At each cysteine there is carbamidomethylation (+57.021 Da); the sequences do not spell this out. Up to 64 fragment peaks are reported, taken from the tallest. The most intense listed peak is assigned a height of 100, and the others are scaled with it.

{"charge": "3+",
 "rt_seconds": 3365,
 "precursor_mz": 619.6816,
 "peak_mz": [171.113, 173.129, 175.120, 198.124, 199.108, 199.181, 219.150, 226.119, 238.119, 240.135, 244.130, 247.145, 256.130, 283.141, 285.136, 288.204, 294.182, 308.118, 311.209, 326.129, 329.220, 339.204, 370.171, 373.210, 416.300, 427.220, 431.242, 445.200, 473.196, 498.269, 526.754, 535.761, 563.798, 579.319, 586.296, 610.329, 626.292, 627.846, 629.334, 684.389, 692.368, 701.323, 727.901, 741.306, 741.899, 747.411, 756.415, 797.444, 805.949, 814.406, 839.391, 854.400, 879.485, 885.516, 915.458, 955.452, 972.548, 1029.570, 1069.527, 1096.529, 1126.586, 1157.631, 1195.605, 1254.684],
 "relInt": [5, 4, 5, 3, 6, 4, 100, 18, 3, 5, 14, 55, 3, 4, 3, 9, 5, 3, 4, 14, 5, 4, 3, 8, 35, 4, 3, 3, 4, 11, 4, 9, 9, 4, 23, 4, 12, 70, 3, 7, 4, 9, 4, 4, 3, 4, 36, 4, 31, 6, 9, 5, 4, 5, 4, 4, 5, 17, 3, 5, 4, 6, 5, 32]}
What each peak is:
| m/z | ion |
|---|---|
| 416.300 | y(3) +LRK |
| 885.516 | y(7) |
| 972.548 | y(8) +S |
| 1029.570 | y(9) +G |
| 1157.631 | y(10) +Q |
| 579.319 | y(10)(2+) |
| 1254.684 | y(11) +P |
| 627.846 | y(11)(2+) |
| 684.389 | y(12)(2+) +L |
| 727.901 | y(13)(2+) +S |
| 756.415 | y(14)(2+) +G |
| 805.949 | y(15)(2+) +V |
| 879.485 | y(16)(2+) +F |
| 247.145 | b(2) +VF |
| 747.411 | y(14)-18(2+) |
| 219.150 | a(2) |
| 198.124 | int PQ-28 |
| 226.119 | int PQ |
| 244.130 | int VGS |
| 283.141 | int PQG |
| 339.204 | int LPQ |
| 370.171 | int PQGS |
| 498.269 | int PQGSK |
Top candidate: VFVGSLPQGSKPEDLRK
Confidence: firm, 99%
Alternatives: none close
Elemental formula: C83H137N23O25
Theoretical neutral mass: 1856.0156 Da
Share of listed intensity explained: 67%
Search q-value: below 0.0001
Observed mass: 1856.023 Da

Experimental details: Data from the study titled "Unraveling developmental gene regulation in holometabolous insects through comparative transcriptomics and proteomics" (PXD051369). Species of origin: Bombyx mori. Cryo-milled whole animals lysed in LDS/DTT, short NuPAGE gel run, in-gel trypsin digestion, C18 StageTips; 50 cm C18 nanoLC, Orbitrap Exploris 480, positive mode, top-20 DDA; MaxQuant LFQ. Sample conditions: material: whole animal; time: pupa, day 3 post-pupation; stage: pupa. Proteins were subjected to digestion with trypsin. Run on Orbitrap Exploris 480, fragmented with HCD.